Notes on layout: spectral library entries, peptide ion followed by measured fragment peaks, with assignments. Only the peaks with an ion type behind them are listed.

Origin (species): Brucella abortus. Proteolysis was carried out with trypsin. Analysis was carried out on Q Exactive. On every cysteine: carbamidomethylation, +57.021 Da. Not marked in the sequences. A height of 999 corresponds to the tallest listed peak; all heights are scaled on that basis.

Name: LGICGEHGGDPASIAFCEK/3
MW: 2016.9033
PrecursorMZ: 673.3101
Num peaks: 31
120.081 42 F immonium
133.043 81 C(cam) immonium
141.103 48 internal-PA-CO
143.119 141 a2
147.114 51 y1
169.097 50 internal-PA
171.113 148 b2
258.145 47 y2-H2O
272.160 54 internal-ASI
276.156 130 y2
290.081 61 internal-CE
367.136 127 internal-HGGD
436.186 407 y3
498.717 190 b10++
583.258 441 y4
617.274 69 b13-H2O++
626.280 52 b13++
654.293 999 y5
694.813 125 y13++
767.374 276 y6
787.849 76 y15++
854.408 627 y7
859.352 55 y16-NH3++
867.865 213 y16++
924.394 48 y17++
952.918 301 y18++
996.422 495 b10
1022.499 498 y9
1164.509 70 b12
1233.541 82 b13-H2O
1251.556 279 b13
Confidence: high, 99%